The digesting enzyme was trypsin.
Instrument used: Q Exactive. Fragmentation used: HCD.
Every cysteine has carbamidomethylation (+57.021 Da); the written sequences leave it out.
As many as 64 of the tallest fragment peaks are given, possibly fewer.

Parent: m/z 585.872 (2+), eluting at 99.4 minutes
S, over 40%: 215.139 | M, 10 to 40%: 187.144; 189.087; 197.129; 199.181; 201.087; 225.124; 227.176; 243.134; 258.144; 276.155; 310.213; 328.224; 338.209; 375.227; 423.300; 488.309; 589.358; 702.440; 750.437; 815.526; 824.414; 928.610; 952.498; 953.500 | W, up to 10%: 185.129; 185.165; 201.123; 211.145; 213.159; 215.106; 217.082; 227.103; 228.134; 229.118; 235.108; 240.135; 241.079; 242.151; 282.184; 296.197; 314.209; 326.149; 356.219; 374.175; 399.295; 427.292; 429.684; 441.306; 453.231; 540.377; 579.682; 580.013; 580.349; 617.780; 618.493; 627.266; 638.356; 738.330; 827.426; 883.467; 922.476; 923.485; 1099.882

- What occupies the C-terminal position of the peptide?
  Lysine (K).

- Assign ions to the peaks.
  y2 +EK = 276.155; y3 +V = 375.227; y4 +L = 488.309; y5 +T = 589.358; y6 +L = 702.440; y7 +L = 815.526; y8 +L = 928.610; b2 +EI = 243.134; b3 +L = 356.219; y2-H2O = 258.144; b2-H2O = 225.124; b3-H2O = 338.209; a2 = 215.139; a3 = 328.224; int(LV-CO) = 185.165; int(IL-CO) = 199.181; int(VE-CO) = 201.123; int(LV) = 213.159; int(IL) = 227.176; int(VE) = 229.118; int(TLV-H2O) = 296.197; int(TLV) = 314.209; int(LTLV) = 427.292; int(LLLT) = 441.306

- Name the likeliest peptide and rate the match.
  EILLLTLVEK (almost certain, 99%)

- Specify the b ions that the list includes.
  b2 and b3.

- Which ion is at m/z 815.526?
  Identity of m/z 815.526: y7 - the last 7 residues (LLTLVEK), charge 1+.

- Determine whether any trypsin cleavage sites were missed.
  None.